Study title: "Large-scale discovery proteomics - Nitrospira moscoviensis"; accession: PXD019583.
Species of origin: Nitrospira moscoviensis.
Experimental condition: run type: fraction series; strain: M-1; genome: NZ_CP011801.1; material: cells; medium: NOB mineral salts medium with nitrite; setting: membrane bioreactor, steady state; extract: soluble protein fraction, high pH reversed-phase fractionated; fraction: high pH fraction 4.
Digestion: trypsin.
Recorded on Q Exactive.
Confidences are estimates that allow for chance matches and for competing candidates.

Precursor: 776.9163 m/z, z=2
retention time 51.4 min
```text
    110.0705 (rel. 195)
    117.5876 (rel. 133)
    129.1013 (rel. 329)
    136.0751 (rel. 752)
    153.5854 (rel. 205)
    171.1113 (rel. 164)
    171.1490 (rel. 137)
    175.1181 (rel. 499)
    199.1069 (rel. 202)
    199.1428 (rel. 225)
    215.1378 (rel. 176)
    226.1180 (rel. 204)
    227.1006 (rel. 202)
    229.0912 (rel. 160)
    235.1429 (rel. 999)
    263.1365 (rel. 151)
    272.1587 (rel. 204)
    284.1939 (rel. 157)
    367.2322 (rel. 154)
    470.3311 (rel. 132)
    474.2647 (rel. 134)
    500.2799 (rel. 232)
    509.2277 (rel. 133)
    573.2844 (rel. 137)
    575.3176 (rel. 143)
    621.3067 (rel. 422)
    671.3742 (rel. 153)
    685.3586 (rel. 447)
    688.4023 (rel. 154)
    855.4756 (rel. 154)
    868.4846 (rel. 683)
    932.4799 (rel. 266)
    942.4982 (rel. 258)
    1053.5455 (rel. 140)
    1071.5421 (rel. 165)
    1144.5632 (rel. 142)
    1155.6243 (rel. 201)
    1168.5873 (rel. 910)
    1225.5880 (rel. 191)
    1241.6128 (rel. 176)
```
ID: LGITPESAVGQPVER
Assignment confidence: very high
Other contenders: none found
Modifications: none
Calculated monoisotopic mass: 1551.8257 Da
Error: -4.9 ppm
Matched intensity: 39%
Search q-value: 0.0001
Protein's organism: Nitrospira moscoviensis
Observed mass: 1551.818 Da
Peak identities:
- b2, 171.11
- y1, 175.12
- internal GIT, 272.16
- b3, 284.19
- b4-18, 367.23
- y4, 500.28
- y6, 685.36
- y8, 855.48
- b9, 868.48
- y9, 942.50
- b11, 1053.55
- y10, 1071.54
- y11, 1168.59